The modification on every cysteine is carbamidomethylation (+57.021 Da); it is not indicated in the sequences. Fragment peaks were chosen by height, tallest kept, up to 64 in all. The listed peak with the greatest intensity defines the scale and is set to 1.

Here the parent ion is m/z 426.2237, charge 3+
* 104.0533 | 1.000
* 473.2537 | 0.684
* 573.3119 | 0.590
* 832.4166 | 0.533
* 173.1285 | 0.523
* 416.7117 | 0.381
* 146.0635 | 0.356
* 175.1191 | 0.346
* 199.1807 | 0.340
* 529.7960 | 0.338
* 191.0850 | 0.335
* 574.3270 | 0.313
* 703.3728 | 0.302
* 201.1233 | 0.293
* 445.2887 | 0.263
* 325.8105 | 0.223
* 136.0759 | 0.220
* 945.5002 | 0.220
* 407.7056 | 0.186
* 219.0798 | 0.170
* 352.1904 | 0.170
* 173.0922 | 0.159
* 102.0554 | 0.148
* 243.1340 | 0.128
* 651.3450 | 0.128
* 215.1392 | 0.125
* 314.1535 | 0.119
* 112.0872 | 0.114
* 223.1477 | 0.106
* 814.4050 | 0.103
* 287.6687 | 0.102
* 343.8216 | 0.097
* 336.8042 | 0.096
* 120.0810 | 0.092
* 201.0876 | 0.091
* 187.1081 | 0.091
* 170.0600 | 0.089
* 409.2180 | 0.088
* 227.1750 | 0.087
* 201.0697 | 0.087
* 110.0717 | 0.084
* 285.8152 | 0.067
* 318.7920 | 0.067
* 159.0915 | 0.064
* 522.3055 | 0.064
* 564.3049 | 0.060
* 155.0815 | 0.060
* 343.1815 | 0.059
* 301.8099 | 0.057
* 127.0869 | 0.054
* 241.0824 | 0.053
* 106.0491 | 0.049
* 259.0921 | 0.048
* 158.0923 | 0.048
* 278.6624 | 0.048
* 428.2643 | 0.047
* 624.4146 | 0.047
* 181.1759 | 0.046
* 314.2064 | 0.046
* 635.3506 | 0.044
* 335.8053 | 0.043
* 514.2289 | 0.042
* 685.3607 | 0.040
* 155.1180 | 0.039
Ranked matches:
1) MSLIEEEGGK(+28.03)R, 85%
Theoretical neutral mass: 1275.6493 Da
Mass error: -0.0 ppm
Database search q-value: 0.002
Source protein: Glycogen phosphorylase, liver form (Pygl, Q9ET01)
Protein positions: 429-439
Protein's organism: Mus musculus
Residues the ladder does not order: G8-K10
Explained peaks:
M immonium	104.05
y8++	473.25
y10++	573.31
y7	832.42
int. SL-CO	173.13
y7++	416.71
y1	175.12
int. LI-CO	199.18
y9++	529.80
a2	191.09
y5	574.33
y6	703.37
int. SL	201.12
y4	445.29
y8	945.50
y7-H2O++	407.71
b2	219.08
y6++	352.19
E immonium	102.06
int. IE	243.13
int. IE-CO	215.14
b3-H2O	314.15
R-NH3 immonium	112.09
y4++	223.15
y7-H2O	814.41
y5++	287.67
int. LI	227.18
b2-H2O	201.07
y10-H2O++	564.30
y6-H2O++	343.18
int. EE-H2O	241.08
int. EE	259.09
y1-NH3	158.09
y5-H2O++	278.66
y4-NH3	428.26
int. SLI	314.21
y6-H2O	685.36

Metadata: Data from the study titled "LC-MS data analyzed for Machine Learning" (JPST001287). The sample comes from Mus musculus. Conditions of this sample: strain: C57BL/6; material: liver; health: healthy adult male; extract: tryptic and Lys-C peptides; mix: light and heavy dimethyl-labelled liver digest 1:1. Proteins were cut into peptides with trypsin. Instrument | Q Exactive.